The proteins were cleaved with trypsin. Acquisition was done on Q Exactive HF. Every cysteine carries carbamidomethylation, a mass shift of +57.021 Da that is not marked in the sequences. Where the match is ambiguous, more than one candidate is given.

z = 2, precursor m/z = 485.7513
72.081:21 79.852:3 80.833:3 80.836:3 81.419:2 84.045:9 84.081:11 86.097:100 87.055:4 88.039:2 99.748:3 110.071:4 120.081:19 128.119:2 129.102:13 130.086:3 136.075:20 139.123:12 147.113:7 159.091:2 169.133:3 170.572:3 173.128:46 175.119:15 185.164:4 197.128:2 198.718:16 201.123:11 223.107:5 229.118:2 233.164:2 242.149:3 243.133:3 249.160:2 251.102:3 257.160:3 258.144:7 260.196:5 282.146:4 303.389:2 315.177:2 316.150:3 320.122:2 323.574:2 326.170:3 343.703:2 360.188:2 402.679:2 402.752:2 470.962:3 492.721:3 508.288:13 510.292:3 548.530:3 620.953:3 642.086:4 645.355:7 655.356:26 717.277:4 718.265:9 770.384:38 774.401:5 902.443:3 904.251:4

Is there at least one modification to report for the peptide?
No modifications to list.

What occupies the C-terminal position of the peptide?
It is arginine (R).

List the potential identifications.
SLDFGLYR
How sure: 90%

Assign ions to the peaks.
86.097 imm(L/I)
88.039 imm(D)
120.081 imm(F)
136.075 imm(Y)
173.128 a2
175.119 y1
201.123 b2
229.118 internal LD
316.150 b3
320.122 internal DFG
508.288 y4
655.356 y5
770.384 y6